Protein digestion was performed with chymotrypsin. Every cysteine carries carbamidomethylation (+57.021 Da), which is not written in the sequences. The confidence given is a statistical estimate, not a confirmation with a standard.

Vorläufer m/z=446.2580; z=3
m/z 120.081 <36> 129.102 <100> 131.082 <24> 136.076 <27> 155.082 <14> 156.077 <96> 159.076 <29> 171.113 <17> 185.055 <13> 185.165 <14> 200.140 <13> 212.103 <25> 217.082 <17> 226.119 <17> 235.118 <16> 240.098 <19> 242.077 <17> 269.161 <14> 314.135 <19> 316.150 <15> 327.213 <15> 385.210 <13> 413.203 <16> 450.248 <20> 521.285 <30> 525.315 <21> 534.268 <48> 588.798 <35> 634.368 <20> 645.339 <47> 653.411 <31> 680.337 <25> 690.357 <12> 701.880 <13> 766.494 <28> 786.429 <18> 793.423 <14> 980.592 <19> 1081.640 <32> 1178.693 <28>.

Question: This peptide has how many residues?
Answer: 12 residues.

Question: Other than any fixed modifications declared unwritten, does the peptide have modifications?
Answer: No, there is none to report.

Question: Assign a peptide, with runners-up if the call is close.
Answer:
  TGPTDVIKKIQH [very high]

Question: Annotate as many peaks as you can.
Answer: 131.08 (a2), 156.08 (y1), 159.08 (b2), 314.14 (internal PTD), 316.15 (internal TDV), 327.21 (y5^2+), 413.20 (internal PTDV), 525.32 (y4), 653.41 (y5), 766.49 (y6), 980.59 (y8), 1081.64 (y9), 1178.69 (y10)